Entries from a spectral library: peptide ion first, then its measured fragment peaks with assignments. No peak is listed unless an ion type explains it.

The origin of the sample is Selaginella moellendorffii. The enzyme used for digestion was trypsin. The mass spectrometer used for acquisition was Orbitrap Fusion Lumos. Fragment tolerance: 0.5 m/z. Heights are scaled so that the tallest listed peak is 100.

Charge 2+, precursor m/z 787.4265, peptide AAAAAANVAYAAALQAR
[
• 374.40 | 31 [y3]
• 558.41 | 59 [y5]
• 623.43 | 35 [b8-NH3]
• 629.58 | 47 [y6]
• 640.46 | 30 [b8]
• 700.54 | 36 [y7]
• 778.37 | 39 [precursor-H2O 2+]
• 863.71 | 38 [y8]
• 874.52 | 37 [b10]
• 934.73 | 100 [y9]
• 935.70 | 70 [y9 13C]
• 945.70 | 46 [b11]
• 946.75 | 33 [b11 13C]
• 1016.79 | 39 [b12]
• 1017.80 | 31 [b12 13C]
• 1033.78 | 34 [y10]
• 1087.88 | 34 [b13]
• 1148.01 | 35 [y11]
• 1200.88 | 31 [b14]
]
Chance of being right: 0.99

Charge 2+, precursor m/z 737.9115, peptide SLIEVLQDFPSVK
[
• 430.37 | 86 [y4]
• 431.46 | 19 [y4 13C]
• 542.41 | 32 [b5]
• 577.52 | 33 [y5]
• 655.64 | 44 [b6]
• 692.59 | 64 [y6]
• 693.64 | 27 [y6 13C]
• 728.78 | 39 [precursor-H2O 2+]
• 783.67 | 20 [b7]
• 820.61 | 63 [y7]
• 821.51 | 32 [y7 13C]
• 898.69 | 42 [b8]
• 933.75 | 84 [y8]
• 934.76 | 38 [y8 13C]
• 1032.77 | 37 [y9]
• 1045.78 | 100 [b9]
• 1046.75 | 37 [b9 13C]
• 1161.84 | 31 [y10]
• 1329.00 | 26 [b12]
]
Chance of being right: 0.99